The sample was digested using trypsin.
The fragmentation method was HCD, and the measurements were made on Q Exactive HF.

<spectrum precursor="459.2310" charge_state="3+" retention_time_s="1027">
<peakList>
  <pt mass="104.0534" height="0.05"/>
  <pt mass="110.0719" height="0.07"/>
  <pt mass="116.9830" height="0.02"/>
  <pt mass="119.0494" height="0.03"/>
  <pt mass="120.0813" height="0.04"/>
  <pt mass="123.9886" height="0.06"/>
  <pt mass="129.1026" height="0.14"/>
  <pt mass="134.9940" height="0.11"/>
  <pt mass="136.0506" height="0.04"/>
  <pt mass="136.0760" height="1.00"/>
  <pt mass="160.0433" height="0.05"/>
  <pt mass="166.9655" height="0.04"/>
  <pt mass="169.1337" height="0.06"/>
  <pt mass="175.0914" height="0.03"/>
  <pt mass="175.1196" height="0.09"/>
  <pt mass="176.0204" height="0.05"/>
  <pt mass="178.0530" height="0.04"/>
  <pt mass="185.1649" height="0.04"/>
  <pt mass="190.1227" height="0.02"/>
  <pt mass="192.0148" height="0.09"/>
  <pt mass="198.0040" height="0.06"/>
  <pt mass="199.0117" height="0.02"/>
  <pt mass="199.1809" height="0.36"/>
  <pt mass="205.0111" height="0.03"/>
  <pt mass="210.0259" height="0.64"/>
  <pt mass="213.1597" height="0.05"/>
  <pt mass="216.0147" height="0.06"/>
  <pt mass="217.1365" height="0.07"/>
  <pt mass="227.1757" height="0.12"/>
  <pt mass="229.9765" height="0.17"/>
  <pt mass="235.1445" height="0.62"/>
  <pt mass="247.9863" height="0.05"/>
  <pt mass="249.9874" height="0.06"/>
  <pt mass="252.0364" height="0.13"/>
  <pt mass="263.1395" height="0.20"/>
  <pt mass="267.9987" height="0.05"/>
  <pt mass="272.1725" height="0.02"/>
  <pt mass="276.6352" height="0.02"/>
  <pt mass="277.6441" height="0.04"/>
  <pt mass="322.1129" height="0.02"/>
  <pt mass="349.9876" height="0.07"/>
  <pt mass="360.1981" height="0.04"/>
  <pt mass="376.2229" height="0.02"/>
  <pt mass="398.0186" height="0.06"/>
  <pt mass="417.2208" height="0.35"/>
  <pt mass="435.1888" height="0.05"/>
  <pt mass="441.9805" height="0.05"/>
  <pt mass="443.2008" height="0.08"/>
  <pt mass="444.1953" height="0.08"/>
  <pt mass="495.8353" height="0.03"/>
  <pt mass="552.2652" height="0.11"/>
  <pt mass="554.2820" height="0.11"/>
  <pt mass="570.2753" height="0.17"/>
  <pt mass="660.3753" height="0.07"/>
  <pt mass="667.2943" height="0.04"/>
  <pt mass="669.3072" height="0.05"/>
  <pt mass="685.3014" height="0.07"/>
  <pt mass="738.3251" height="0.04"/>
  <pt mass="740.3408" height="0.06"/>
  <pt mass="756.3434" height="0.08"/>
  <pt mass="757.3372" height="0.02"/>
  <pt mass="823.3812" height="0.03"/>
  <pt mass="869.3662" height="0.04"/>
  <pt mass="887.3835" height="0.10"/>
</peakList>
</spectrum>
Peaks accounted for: 104.0534 [M immonium], 110.0719 [H immonium], 136.0760 [Y immonium], 175.1196 [y1+], 185.1649 [internal-VL-CO], 199.1809 [internal-LI-CO], 213.1597 [internal-VL], 227.1757 [internal-LI], 235.1445 [a2+], 263.1395 [b2+], 277.6441 [y6++], 360.1981 [y4+], 376.2229 [b3+], 417.2208 [y5+], 444.1953 [y9++], 554.2820 [y6+], 669.3072 [y7+], 740.3408 [y8+], 823.3812 [y9-CH4SO+], 887.3835 [y9+]
Candidate sequences:
#1 YVLIM[Oxidation]AN[Deamidated]HGGGAR (confidence 0.55)
#2 YVLIMAN[Deamidated]H[Oxidation]GGGAR (confidence 0.45)
Positional isomers that this scan does not fully resolve.